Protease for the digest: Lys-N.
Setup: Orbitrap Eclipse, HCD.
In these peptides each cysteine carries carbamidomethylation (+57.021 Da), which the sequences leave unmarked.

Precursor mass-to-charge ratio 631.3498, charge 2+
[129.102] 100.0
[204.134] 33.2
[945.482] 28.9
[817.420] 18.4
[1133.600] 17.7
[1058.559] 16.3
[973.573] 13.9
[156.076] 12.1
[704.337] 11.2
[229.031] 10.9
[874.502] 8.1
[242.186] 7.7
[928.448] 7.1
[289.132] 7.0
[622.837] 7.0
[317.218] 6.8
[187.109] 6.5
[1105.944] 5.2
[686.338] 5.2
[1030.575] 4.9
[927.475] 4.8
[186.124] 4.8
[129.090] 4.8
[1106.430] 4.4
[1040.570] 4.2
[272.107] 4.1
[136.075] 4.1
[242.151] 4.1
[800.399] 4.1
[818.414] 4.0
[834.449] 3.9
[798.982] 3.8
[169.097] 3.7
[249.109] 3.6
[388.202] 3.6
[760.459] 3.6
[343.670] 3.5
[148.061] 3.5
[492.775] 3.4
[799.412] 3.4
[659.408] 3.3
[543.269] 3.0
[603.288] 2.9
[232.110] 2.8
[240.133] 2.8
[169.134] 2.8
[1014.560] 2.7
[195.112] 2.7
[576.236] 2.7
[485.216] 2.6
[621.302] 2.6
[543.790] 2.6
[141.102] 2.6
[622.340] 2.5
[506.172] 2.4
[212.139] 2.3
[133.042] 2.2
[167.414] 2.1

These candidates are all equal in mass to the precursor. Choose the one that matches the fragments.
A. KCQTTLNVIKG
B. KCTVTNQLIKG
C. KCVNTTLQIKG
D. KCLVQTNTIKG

Result: C, KCVNTTLQIKG. Series b and y, matched ions: 7 for A, 8 for B, 14 for C and 7 for D.

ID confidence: almost certain, 99%
Annotated peaks: 204.134 y2; 945.482 b8; 817.420 b7; 1133.600 y10; 1058.559 b9; 973.573 y9; 704.337 b6; 874.502 y8; 242.186 internal IK; 928.448 b8-17; 289.132 b2; 622.837 precursor-17^2; 317.218 y3; 187.109 y2-17; 686.338 b6-18; 1030.575 a9; 927.475 b8-18; 186.124 y2-18; 1040.570 b9-18; 272.107 b2-17; 242.151 internal LQ; 800.399 b7-17; 388.202 b3; 760.459 y7; 343.670 b6-18^2; 799.412 b7-18; 659.408 y6; 603.288 b5; 485.216 b4-17; 622.340 precursor-18^2; 133.042 immonium C(cam)